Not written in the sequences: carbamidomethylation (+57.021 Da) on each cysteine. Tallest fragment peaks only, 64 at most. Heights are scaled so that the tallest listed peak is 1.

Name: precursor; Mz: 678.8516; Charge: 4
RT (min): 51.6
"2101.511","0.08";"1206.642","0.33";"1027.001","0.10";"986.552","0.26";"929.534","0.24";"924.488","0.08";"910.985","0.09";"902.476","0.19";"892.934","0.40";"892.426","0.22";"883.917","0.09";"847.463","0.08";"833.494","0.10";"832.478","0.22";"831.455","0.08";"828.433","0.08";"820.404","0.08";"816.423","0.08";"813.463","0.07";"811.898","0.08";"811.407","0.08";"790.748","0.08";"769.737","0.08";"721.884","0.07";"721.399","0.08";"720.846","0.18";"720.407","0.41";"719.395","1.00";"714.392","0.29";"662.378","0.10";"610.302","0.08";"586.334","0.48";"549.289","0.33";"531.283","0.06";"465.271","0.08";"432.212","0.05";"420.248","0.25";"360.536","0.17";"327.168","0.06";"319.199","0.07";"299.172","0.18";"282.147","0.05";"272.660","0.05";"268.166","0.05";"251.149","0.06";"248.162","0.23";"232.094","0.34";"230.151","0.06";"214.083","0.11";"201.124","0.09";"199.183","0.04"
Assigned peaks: 201.124 internal SI | 214.083 b3-H2O | 230.151 y2-H2O | 232.094 b3 | 248.162 y2 | 251.149 internal HL | 268.166 internal GPL | 319.199 y3 | 327.168 b4-H2O | 420.248 y4 | 432.212 b5 | 465.271 y9++ | 531.283 y5-H2O | 549.289 y5 | 662.378 y6 | 719.395 y7 | 721.884 y14++ | 832.478 y8 | 883.917 b17-NH3++ | 902.476 y17-NH3++ | 910.985 y17++ | 929.534 y9 | 986.552 y10 | 1206.642 y12
Candidate peptides:
1. SGSISAM(+15.99)ELQHLHVGYGPLGIETATK: 98%
Modified residues: oxidation on M7; Calculated monoisotopic mass: 2711.3589 Da; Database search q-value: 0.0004; Residues the ladder does not order: S1-S3, I4-S5, A6-L9, Q10-L12, H13-V14, G15-Y16, T25-K26

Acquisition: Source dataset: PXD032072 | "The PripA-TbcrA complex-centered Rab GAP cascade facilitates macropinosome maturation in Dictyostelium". The sample is from Dictyostelium discoideum. Enzyme: trypsin. MS instrument: Q Exactive | fragmentation: HCD.